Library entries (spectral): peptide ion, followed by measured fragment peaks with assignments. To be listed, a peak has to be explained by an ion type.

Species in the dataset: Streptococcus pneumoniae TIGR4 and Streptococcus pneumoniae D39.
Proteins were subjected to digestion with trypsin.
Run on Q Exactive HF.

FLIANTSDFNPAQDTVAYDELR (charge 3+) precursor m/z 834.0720
766.369 1000 = y6 / 261.160 445 = b2 / 233.166 397 = a2 / 1081.501 361 = y9 / 1209.567 358 = y10
966.490 343 = y8 / 865.433 341 = y7 / 417.242 315 = y3 / 695.327 306 = y5 / 288.205 292 = y2
297.154 257 = internal PAQ / 175.118 235 = y1 / 532.273 201 = y4 / 1377.644 194 = y12 / 412.181 193 = internal PAQD
1123.531 124 = b10 / 559.327 123 = b5 / 862.431 109 = b8 / 235.107 96 = internal AY / 374.246 96 = b3
400.220 93 = y3-NH3
P(correct): 0.99

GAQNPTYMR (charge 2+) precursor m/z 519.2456
101.071 1000 = a2 / 667.323 815 = y5 / 129.066 377 = b2 / 781.359 246 = y6 / 84.045 234 = Q-NH3 immonium
175.119 229 = y1 / 334.165 219 = y5(2+) / 243.107 201 = internal QN / 257.124 151 = b3 / 306.159 150 = y2
469.224 146 = y3 / 570.267 133 = y4 / 200.104 67 = internal AQ / 446.208 66 = y7-H2O(2+) / 215.115 58 = internal QN-CO
649.307 58 = y5-H2O / 362.171 51 = internal PTY / 650.300 50 = y5-NH3 / 354.142 50 = b4-NH3 / 229.129 48 = a3
199.107 44 = internal PT / 371.168 42 = b4 / 171.113 41 = internal PT-CO / 452.200 36 = y3-NH3 / 764.340 34 = y6-NH3
353.158 26 = b4-H2O
P(correct): 0.99

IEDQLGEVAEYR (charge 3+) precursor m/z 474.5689
538.262 1000 = y4 / 338.184 737 = y2 / 243.135 483 = b2 / 467.226 471 = y3 / 637.332 397 = y5
175.120 289 = y1 / 187.072 258 = internal GE / 102.055 235 = E immonium / 215.139 189 = a2
P(correct): 0.99